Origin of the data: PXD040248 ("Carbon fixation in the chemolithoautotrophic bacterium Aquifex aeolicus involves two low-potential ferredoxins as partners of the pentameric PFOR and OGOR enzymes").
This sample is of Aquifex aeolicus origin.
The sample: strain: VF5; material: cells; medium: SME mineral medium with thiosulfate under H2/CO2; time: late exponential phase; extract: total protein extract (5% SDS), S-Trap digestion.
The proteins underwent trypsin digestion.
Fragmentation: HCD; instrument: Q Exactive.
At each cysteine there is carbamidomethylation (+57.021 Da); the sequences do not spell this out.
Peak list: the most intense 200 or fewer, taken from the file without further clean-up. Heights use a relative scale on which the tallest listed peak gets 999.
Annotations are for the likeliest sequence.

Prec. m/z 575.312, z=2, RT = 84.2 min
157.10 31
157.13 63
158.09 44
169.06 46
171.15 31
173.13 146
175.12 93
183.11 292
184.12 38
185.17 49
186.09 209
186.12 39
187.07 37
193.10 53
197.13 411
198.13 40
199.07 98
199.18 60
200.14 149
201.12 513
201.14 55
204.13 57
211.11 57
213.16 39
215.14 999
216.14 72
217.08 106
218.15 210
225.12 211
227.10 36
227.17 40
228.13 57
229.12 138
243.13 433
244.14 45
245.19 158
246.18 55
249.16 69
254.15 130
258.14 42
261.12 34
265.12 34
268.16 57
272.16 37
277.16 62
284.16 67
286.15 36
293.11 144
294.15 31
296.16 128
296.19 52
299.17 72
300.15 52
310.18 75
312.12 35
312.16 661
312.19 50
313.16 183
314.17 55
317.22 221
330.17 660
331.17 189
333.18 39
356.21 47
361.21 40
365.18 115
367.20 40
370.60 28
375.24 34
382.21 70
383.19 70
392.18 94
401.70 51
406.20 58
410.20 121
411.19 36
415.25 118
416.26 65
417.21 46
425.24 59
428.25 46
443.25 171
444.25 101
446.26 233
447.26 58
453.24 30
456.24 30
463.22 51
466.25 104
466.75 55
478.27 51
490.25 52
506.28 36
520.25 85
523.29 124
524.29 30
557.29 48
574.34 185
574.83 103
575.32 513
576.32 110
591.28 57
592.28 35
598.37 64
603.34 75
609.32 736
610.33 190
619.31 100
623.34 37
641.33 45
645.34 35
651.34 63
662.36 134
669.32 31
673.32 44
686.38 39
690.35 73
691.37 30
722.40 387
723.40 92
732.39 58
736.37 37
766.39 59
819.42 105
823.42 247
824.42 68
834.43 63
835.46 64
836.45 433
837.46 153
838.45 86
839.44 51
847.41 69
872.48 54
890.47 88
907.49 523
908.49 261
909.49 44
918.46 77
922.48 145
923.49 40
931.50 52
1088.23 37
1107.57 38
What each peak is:
a2: 215.14
y5: 609.32
y8: 907.49
y2-NH3: 201.12
y7: 836.45
b2: 243.13
y6: 722.40
y8 13C: 908.49
y4: 446.26
y3: 317.22
b2-H2O: 225.12
y2: 218.15
int(AN): 186.09
y5 13C: 610.33
y7 13C: 837.46
y2-H2O: 200.14
int(YE): 293.11
b3-H2O: 296.16
b5-H2O: 523.29
b4-H2O: 410.20
y7-NH3: 819.42
int(YEV): 392.18
y6 13C: 723.40
y8-NH3: 890.47
int(LAN): 299.17
a2 13C: 216.14
int(IY-CO): 249.16
int(IY): 277.16
y4 13C: 447.26
int(IYE): 406.20
int(NI): 228.13
b3: 314.17
y2-H2O 13C: 201.14
int(EVA): 300.15
int(YEVA): 463.22
y4-H2O: 428.25
b2 13C: 244.14
y8 13C2: 909.49
int(AN-CO): 158.09
b4-NH3: 411.19
int(YE-CO): 265.12
b5-H2O 13C: 524.29
Candidate: ELANIYEVAK
ID confidence: almost certain
Mods: none
Formula: C52H84N12O17
Bond coverage: 7 of 9
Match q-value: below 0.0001
Order not shown by the fragments: E1-L2, A9-K10
Likely interfering peptide: EVVGYIEDVK, 2+, precursor 575.80. Ions: b2 229.12, y3 361.21, y4 490.25, y6 766.39, y7 823.42, y8 922.48